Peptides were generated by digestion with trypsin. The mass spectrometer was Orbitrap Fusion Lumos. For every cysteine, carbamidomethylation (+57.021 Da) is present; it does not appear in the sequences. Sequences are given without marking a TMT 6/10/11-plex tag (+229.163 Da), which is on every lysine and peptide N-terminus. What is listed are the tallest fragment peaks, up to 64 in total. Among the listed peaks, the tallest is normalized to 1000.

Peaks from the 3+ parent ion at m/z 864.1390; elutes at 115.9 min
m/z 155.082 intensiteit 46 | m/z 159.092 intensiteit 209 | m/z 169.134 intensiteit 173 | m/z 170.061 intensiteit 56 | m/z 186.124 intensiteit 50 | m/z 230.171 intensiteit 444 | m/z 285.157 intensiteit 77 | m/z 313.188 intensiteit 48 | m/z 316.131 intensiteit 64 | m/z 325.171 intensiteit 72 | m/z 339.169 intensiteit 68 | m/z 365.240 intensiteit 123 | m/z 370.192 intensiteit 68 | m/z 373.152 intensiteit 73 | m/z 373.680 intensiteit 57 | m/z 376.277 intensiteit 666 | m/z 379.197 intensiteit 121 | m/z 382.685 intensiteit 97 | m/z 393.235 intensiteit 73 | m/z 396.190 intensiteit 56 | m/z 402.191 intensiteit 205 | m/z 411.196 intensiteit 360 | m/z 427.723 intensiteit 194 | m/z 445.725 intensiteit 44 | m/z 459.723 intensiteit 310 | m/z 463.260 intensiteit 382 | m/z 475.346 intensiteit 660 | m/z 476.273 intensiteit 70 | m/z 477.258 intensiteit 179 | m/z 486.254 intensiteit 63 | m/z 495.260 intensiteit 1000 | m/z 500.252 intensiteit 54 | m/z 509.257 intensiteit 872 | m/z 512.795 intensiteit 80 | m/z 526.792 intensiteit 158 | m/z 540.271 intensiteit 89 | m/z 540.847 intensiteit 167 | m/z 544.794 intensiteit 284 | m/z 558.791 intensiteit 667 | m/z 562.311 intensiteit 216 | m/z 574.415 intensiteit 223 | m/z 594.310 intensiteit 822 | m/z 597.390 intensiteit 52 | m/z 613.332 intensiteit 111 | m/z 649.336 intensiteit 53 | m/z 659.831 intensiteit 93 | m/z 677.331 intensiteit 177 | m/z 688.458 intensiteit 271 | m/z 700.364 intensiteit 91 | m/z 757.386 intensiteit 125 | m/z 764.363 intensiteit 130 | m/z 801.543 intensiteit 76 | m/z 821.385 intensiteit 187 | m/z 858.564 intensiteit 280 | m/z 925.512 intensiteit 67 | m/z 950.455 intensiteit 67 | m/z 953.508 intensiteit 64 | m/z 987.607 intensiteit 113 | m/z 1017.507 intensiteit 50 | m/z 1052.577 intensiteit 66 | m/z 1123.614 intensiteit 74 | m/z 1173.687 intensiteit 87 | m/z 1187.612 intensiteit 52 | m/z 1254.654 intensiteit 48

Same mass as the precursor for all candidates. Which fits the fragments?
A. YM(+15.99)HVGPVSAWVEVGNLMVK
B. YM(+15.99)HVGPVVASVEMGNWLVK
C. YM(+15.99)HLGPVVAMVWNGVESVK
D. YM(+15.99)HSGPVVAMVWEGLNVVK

The peptide is YM(+15.99)HSGPVVAMVWEGLNVVK (D).

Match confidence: 99%
Interpreted peaks:
m/z 509.257: b7++
m/z 594.310: b9++
m/z 558.791: b8++
m/z 376.277: y1
m/z 475.346: y2
m/z 230.171: intact tag
m/z 411.196: b5++
m/z 459.723: b6++
m/z 858.564: y6
m/z 688.458: y4
m/z 574.415: y3
m/z 159.092: imm W
m/z 402.191: b5-H2O++
m/z 821.385: b5
m/z 677.331: b3
m/z 764.363: b4
m/z 757.386: b5-CH4SO
m/z 365.240: a1
m/z 987.607: y7
m/z 613.332: b3-CH4SO
m/z 382.685: b4++
m/z 659.831: b10++
m/z 700.364: b11-H2O++
m/z 540.271: b2
m/z 1173.687: y8
m/z 285.157: GLN internal
m/z 801.543: y5
m/z 1123.614: b9-CH4SO
m/z 373.152: WEG internal
m/z 393.235: b1
m/z 476.273: b2-CH4SO
m/z 339.169: b3++
m/z 1052.577: b8-CH4SO
m/z 953.508: b7-CH4SO
m/z 316.131: WE internal
m/z 373.680: b4-H2O++
m/z 500.252: b7-H2O++
m/z 649.336: a3
m/z 1187.612: b9
m/z 1017.507: b7
m/z 313.188: NVV internal
m/z 1254.654: b10-CH4SO
m/z 155.082: GP internal